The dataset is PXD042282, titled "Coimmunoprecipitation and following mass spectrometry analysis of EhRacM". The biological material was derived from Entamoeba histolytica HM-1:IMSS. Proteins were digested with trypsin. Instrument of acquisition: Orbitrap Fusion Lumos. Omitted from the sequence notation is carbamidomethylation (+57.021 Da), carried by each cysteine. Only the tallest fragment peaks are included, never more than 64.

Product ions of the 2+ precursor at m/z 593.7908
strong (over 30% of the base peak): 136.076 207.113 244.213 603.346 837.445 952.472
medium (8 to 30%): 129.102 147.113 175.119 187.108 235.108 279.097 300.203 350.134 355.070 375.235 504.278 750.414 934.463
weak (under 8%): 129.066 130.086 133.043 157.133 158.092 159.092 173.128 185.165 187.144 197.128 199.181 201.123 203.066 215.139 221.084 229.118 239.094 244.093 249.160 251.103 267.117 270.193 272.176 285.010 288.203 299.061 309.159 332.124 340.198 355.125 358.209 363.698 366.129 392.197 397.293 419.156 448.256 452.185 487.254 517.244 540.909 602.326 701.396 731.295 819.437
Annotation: 175.119 y(1)+, 288.203 y(2)+, 375.235 y(3)+, 504.278 y(4)+, 603.346 y(5)+, 750.414 y(6)+, 837.445 y(7)+, 952.472 y(8)+, 235.108 b(2)+, 350.134 b(3)+, 158.092 y(1)-NH3+, 270.193 y(2)-H2O+, 358.209 y(3)-NH3+, 487.254 y(4)-NH3+, 819.437 y(7)-H2O+, 934.463 y(8)-H2O+, 332.124 b(3)-H2O+, 419.156 b(4)-H2O+, 207.113 a(2)+, 173.128 internal-SL-CO, 201.123 internal-SL, 203.066 internal-DS, 229.118 internal-VE, 251.103 internal-YD-CO, 279.097 internal-YD, 366.129 internal-YDS, 136.076 immonium Y
Match: AYDSFVESLR
Posterior probability: 99%
PTMs: none | Molecular formula: C53H79N13O18 | Monoisotopic mass: 1185.5666 Da | Mass error: +0.4 ppm | Intensity explained: 70% | Protein match: Uncharacterized protein (EHI_096670, C4LWH9) | Residues: 2515-2524 | Organism: Entamoeba histolytica